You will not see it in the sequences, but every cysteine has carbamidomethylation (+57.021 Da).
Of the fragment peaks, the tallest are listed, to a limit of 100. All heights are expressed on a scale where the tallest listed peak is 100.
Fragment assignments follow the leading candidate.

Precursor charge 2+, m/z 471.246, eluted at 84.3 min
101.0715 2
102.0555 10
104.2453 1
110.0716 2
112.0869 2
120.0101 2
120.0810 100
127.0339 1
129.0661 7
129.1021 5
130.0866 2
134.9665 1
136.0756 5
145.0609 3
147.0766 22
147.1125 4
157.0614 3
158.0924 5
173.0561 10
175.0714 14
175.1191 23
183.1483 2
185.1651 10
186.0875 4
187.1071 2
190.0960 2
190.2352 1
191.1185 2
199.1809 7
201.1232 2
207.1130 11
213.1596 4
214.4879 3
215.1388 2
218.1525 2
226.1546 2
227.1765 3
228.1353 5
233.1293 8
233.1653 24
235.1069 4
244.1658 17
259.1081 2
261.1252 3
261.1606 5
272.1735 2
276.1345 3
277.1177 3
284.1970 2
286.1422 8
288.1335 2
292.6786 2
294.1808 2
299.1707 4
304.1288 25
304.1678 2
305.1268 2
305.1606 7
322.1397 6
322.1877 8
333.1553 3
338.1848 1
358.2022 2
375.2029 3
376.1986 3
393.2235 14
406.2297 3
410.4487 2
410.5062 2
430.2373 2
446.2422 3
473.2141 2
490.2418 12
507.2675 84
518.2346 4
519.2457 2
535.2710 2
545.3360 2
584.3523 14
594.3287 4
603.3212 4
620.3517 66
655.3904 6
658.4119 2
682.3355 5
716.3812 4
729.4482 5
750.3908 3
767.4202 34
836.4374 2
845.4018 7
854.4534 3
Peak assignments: 112.0869: immonium R-NH3, 120.0810: immonium F, 147.0766: a2, 157.0614: b2-H2O, 158.0924: y1-NH3, 175.0714: b2, 175.1191: y1, 186.0875: int NA, 207.1130: int SF-CO, 228.1353: int IN, 233.1653: int FI-CO, 235.1069: int SF, 261.1606: int FI, 299.1707: int INA, 304.1288: b3-H2O, 305.1606: y2-NH3, 322.1397: b3, 322.1877: y2, 333.1553: int NAF, 375.2029: int FIN, 376.1986: y3-NH3, 393.2235: y3, 446.2422: int FINA, 490.2418: y4-NH3, 507.2675: y4, 603.3212: y5-NH3, 620.3517: y5, 750.3908: y6-NH3, 767.4202: y6, 836.4374: y7-H2O, 854.4534: y7
Possible identities: {"SSFINAFR": "99%"}
Modifications: none | Explained intensity: 69% | Cleavages seen: 7 of 7 | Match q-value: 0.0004

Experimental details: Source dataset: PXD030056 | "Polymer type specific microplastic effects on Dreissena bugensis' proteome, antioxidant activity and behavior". The sample comes from Dreissena rostriformis bugensis. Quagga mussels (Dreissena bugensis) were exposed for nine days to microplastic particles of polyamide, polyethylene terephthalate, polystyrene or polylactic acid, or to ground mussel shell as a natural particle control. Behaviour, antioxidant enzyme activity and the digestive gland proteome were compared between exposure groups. Sample details: material: digestive gland. The digesting enzyme was trypsin. Note that the instrument was Q Exactive HF-X.